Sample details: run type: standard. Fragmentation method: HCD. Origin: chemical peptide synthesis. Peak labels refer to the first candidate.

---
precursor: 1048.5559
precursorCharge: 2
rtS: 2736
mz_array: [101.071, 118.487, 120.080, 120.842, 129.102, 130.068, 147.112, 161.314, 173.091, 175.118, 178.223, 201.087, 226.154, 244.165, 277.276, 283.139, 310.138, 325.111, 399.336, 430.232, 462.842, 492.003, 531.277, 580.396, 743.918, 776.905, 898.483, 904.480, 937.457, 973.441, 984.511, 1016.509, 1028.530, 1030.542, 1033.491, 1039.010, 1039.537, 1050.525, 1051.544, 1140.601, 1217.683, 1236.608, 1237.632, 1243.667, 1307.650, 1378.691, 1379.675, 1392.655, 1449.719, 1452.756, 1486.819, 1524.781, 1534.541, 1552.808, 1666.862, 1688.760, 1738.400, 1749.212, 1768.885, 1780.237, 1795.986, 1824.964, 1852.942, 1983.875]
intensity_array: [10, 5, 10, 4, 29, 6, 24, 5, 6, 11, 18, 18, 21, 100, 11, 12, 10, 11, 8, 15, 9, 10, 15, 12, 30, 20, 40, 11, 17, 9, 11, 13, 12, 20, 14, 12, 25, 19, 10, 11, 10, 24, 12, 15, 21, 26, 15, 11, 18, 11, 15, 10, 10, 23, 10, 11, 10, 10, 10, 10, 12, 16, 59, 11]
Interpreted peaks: 147.112 (y1), 244.165 (y2), 430.232 (y4), 531.277 (y5), 1486.819 (y13), 743.918 (y13²⁺), 1795.986 (y16), 898.483 (y16²⁺), 173.091 (b2), 1452.756 (b13), 1666.862 (b15), 1852.942 (b17), 129.102 (y1-H2O), 226.154 (y2-H2O), 283.139 (b3-H2O), 1039.537 (parent-H2O²⁺), 310.138 (internal-PPD), 101.071 (Imm-Q), 120.080 (Imm-F)
ID: ATQPPDLRPVETFLTGEPK [90%]
Modifications: none; Formula: C94H150N24O30; Monoisotopic mass: 2095.0950 Da; Precursor error: +1.1 ppm; Order not fixed by the main ion series: A1-T2, P4-D6, L7-F13, G16-E17